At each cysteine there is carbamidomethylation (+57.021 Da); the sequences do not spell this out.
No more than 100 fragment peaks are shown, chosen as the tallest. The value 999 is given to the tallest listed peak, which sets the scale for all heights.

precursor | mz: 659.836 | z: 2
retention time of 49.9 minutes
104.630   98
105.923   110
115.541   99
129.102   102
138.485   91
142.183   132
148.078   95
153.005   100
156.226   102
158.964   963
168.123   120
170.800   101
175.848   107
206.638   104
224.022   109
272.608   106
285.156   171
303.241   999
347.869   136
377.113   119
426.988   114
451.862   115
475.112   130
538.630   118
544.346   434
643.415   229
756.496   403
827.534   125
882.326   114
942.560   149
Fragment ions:
  544.346 y5
  643.415 y6 +V
  756.496 y7 +L
  827.534 y8 +A
  942.560 y9 +D
  377.113 b3 +DNM[+15.9949]
  129.102 y1-H2O
  475.112 b4-NH3
  285.156 internal VGQ
Best candidate: DNM[+15.9949]DALVGQVLK
Estimated probability: 0.90
Formula: C55H95N15O20S; Theoretical neutral mass: 1317.6599 Da; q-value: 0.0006; Measured neutral mass: 1317.657 Da

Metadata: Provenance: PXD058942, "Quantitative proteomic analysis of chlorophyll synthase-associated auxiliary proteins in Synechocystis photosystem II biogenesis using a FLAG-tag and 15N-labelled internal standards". The sample was taken from Synechocystis sp. PCC 6803. The study examines how chlorophyll synthase (ChlG) associates with Ycf39 and the high-light-inducible proteins HliC and HliD during photosystem II biogenesis in Synechocystis. FLAG-tagged ChlG complexes were pulled down from thylakoid membranes and quantified by mass spectrometry against 15N-labelled artificial protein standards. The deposited runs are two replicate pulldowns from the HliC knock-out strain after a shift to high light. Peptides were generated by digestion with trypsin. The experiment used Q Exactive HF as its mass spectrometer.